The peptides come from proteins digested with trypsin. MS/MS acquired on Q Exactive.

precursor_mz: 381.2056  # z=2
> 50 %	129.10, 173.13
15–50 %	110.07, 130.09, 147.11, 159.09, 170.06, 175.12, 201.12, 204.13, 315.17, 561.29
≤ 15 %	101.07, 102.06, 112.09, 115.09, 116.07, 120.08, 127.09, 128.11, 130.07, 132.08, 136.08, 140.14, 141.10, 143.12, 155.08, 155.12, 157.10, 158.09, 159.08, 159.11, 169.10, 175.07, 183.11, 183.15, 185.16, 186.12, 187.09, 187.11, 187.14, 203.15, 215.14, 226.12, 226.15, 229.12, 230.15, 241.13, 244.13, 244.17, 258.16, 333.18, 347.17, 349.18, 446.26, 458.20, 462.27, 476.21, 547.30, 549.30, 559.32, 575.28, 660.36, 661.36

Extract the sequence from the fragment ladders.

Precursor m/z = 381.2056, charge = 2+, neutral mass = 760.397 Da.

With water plus a proton (19.018) as the starting point, the y ladder from the C-terminus reads:
y1 147.11: +128.09 = K
y2 204.13: +57.02 = G
y3 333.18: +129.05 = E
y4 446.26: +113.08 = L/I
y5 561.29: +115.03 = D
y6 660.36: +99.07 = V
Remaining mass between the last y ion and MH+: 101.04 = T

The assignment is TVDIEGK, and calculation gives its mass as 760.397 Da. Telling L from I takes more than these masses.

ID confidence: 0.99
Fragment assignments: imm E = 102.06, y1-H2O = 129.10, y1-NH3 = 130.09, y1 = 147.11, a2 = 173.13, b2-H2O = 183.11, y2-H2O = 186.12, y2-NH3 = 187.11, b2 = 201.12, y2 = 204.13, y3-H2O = 315.17, y3 = 333.18, y4 = 446.26, y5 = 561.29, y6 = 660.36